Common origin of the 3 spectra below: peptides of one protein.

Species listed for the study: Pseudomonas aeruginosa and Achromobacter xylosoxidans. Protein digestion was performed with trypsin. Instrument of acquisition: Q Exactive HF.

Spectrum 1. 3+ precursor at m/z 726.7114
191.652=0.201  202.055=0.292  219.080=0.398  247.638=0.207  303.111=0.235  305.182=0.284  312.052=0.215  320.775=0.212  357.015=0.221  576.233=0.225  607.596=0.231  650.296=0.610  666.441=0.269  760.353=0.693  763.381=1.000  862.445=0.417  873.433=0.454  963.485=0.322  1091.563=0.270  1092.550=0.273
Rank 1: AM(ox)LEDIAILTGATVISEETGK (99%)
Annotation: 219.080 = b2; 305.182 = y3; 576.233 = b5; 650.296 = y6; 760.353 = b7; 763.381 = y7; 862.445 = y8; 873.433 = b8; 963.485 = y9; 1091.563 = y11

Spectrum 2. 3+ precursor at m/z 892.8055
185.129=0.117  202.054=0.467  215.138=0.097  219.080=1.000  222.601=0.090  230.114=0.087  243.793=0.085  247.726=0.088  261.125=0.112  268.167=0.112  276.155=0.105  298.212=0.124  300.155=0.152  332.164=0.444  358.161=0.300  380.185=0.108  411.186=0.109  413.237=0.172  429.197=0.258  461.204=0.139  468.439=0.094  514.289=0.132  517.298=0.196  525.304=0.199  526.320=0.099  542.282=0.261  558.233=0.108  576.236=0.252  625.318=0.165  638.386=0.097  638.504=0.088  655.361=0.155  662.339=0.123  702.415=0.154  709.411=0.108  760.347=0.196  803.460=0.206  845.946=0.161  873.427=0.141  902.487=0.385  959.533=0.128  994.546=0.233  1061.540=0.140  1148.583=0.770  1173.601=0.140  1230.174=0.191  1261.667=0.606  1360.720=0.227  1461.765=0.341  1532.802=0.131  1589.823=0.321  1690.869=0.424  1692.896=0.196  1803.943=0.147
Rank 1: AM(ox)LEDIAILTGATVISEETGKQLEK (99%)
Annotation: 185.129 = int IA; 215.138 = int LT; 219.080 = b2; 230.114 = int TGA; 261.125 = int M(ox)L; 276.155 = y2; 298.212 = int IAI; 300.155 = int DIA; 332.164 = b3; 358.161 = int LED; 413.237 = int DIAI; 429.197 = int EDIA; 461.204 = b4; 517.298 = y4; 558.233 = b5-H2O; 576.236 = b5; 625.318 = b6-CH4SO; 702.415 = y6; 760.347 = b7; 803.460 = y7; 845.946 = y16++; 873.427 = b8; 902.487 = y17++; 994.546 = y19++; 1061.540 = y9; 1148.583 = y10; 1261.667 = y11; 1360.720 = y12; 1461.765 = y13; 1532.802 = y14; 1589.823 = y15; 1690.869 = y16; 1803.943 = y17

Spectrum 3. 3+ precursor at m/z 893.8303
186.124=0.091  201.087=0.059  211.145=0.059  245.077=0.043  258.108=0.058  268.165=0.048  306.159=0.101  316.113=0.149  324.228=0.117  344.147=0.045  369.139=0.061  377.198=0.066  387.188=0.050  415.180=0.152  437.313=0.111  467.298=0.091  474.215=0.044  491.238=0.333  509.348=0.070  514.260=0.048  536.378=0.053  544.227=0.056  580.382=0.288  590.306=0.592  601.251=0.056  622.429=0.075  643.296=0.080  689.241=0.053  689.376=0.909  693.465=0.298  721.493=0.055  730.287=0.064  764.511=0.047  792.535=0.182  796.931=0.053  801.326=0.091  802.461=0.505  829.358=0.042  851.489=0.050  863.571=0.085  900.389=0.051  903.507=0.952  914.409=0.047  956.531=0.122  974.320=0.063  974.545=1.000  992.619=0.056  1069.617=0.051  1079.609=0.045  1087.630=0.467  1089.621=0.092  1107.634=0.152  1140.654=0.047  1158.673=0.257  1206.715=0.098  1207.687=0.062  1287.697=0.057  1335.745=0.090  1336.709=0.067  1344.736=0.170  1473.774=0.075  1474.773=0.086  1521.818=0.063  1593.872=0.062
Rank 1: AGKPLLIVAEDVEGEALATLVVNAMR (99%)
Annotation: 186.124 = int GK; 201.087 = int AE; 211.145 = int PL; 245.077 = int ED; 258.108 = int GEA; 306.159 = y2; 316.113 = int AED; 324.228 = int PLL; 344.147 = int EDV; 377.198 = y3; 415.180 = int VAED; 437.313 = int PLLI; 467.298 = b5; 474.215 = y4-NH3; 491.238 = y4; 536.378 = int PLLIV; 580.382 = b6; 590.306 = y5; 689.376 = y6; 693.465 = b7; 792.535 = b8; 796.931 = b16++; 802.461 = y7; 863.571 = b9; 903.507 = y8; 956.531 = y9-H2O; 974.545 = y9; 992.619 = b10; 1069.617 = y10-H2O; 1087.630 = y10; 1089.621 = b11-H2O; 1107.634 = b11; 1140.654 = y11-H2O; 1158.673 = y11; 1206.715 = b12; 1287.697 = y12; 1335.745 = b13; 1344.736 = y13; 1473.774 = y14; 1474.773 = y14 isotope; 1521.818 = b15

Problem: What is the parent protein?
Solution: Chaperonin GroEL (groEL, A0A1R1JRB9, Alcaligenes xylosoxydans).

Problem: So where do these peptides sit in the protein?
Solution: AGKPLLIVAEDVEGEALATLVVNAMR (243-268), AMLEDIAILTGATVISEETGK (287-307), AMLEDIAILTGATVISEETGKQLEK (287-311).

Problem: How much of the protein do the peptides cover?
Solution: Covered residues: 51/540 (9%).